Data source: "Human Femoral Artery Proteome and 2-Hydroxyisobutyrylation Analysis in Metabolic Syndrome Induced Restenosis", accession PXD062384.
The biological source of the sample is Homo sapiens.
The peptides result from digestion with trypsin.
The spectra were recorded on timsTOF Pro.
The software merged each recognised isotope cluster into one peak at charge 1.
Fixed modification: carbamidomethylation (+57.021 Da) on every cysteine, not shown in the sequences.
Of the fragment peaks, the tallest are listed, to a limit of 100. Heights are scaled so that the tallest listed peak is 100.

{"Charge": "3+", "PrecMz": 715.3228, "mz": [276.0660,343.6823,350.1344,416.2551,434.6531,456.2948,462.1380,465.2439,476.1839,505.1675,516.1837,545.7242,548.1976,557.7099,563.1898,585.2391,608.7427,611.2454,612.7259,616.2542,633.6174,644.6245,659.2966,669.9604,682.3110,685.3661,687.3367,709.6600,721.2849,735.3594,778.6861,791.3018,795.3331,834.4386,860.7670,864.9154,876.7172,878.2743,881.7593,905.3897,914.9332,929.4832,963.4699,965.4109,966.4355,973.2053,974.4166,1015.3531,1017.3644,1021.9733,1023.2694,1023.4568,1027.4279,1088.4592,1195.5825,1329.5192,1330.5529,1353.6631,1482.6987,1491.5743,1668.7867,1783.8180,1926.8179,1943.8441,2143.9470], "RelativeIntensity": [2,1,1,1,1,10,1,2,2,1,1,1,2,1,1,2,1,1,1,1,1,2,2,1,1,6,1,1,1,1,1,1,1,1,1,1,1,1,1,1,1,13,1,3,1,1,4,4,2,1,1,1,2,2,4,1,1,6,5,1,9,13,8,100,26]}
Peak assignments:
456.2948 y4
685.3661 y6
929.4832 y8
465.2439 y8(2+)
1195.5825 y10
1353.6631 y12
1482.6987 y13
1668.7867 y14
1783.8180 y15
1943.8441 y16
1021.9733 y17(2+)
476.1839 b4
791.3018 b6
1926.8179 y16-NH3
721.2849 b12-H2O(2+)
709.6600 precursor-NH3(3+)
2143.9470 precursor
276.0660 internal CD
Sequence: TVCDWETGHEPFNDPALR, probability 0.99
Mods: only the fixed ones
Formula: C93H134N26O31S
Calculated mass: 2142.9429 Da
Species: Homo sapiens
Order not shown by the fragments: T7-G8, H9-E10, P11-F12, N13-D14, P15-R18